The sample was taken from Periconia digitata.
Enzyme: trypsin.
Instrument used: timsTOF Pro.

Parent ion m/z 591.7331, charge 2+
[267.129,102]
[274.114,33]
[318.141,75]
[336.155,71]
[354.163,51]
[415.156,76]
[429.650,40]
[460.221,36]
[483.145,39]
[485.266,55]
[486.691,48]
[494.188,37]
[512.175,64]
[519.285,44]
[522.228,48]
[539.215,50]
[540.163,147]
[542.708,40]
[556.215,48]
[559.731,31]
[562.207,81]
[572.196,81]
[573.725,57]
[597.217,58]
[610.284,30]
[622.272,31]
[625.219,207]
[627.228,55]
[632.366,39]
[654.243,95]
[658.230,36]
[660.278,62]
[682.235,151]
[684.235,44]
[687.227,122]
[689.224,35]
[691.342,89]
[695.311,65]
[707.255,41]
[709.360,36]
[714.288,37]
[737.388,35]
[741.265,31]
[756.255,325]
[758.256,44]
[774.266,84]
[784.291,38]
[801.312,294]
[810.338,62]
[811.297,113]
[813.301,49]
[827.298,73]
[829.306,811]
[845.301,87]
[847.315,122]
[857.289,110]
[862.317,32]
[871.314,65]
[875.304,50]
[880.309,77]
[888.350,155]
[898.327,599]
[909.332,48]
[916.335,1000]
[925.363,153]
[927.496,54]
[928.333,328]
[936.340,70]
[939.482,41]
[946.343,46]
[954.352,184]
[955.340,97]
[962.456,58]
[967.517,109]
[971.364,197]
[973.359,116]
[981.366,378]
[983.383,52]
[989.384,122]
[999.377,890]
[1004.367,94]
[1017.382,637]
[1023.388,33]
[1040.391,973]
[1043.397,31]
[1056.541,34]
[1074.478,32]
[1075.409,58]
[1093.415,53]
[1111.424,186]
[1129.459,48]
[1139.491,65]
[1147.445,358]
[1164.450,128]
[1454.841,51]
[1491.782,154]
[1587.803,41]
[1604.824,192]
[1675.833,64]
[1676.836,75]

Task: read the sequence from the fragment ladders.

Given a precursor m/z of 591.7331 and a charge of 2+, the neutral mass equals 1181.452 Da.

We read the y series from the C-terminus, starting from water plus a proton (19.018):
y2 267.129: +248.111 = possibly F + T
y3 354.163: +87.034 = S
y? 695.311: +341.148 = a stretch that the mass alone does not identify
y? 810.338: +115.027 = D
y? 925.363: +115.025 = D
y? 1040.391: +115.028 = D
y? 1111.424: +71.033 = A
The gap from the last y ion to the whole peptide (MH+) is 71.03, which corresponds to A

b series, N-terminal end first, starting from the mass of a proton (1.007):
b? 625.219: +624.212 = a stretch that the mass alone does not identify
b? 682.235: +57.016 = G
b? 829.306: +147.071 = F
b? 916.335: +87.029 = S
b? 1017.382: +101.047 = T
From: last b ion; to: whole peptide (MH+ - H2O); difference: 147.07 = F

From b 625.219, y 695.311 and the neutral mass: 137.06 = H

The sequence assigned to this spectrum is AADDDHGFSTF, and its computed mass is 1181.463 Da.

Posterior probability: 99%
Assigned peaks:
| m/z | ion |
|---|---|
| 267.129 | y2 |
| 336.155 | y3-H2O |
| 354.163 | y3 |
| 415.156 | b8++ |
| 483.145 | DDDH internal |
| 556.215 | y10++ |
| 625.219 | b6 |
| 654.243 | a7 |
| 682.235 | b7 |
| 695.311 | y6 |
| 801.312 | a8 |
| 810.338 | y7 |
| 811.297 | b8-H2O |
| 829.306 | b8 |
| 898.327 | b9-H2O |
| 916.335 | b9 |
| 925.363 | y8 |
| 989.384 | a10 |
| 999.377 | b10-H2O |
| 1017.382 | b10 |
| 1040.391 | y9 |
| 1093.415 | y10-H2O |
| 1111.424 | y10 |